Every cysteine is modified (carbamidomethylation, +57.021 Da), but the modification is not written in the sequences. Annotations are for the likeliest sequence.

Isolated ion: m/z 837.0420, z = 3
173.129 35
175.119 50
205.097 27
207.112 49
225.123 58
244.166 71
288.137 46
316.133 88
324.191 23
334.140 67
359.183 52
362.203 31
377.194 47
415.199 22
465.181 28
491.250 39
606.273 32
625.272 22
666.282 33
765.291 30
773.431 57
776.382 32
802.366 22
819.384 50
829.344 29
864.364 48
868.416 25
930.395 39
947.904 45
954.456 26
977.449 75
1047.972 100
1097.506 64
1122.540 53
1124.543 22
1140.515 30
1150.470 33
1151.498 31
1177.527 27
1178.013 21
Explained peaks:
m/z 362.203: y4
m/z 491.250: y5 +E
m/z 606.273: y6 +D
m/z 776.382: y8 +GI
m/z 802.366: y15(2+)
m/z 947.904: y17(2+) +CM
m/z 1047.972: y19(2+) +SL
m/z 1097.506: y20(2+) +V
m/z 1177.527: y21(2+) +C
m/z 316.133: b2 +[+42.0106]-LC
m/z 415.199: b3 +V
m/z 288.137: a2
First choice: [+42.0106]-LCVSLCMANRDENQGIDEGSAK [35%]

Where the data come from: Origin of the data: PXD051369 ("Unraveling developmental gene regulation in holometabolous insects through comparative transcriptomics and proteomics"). The biological source of the sample is Bombyx mori. Sample conditions: material: whole animal; time: egg, freshly laid (white); stage: egg. Proteolytic enzyme: trypsin. Fragmentation was carried out by HCD, with Orbitrap Exploris 480 as the instrument.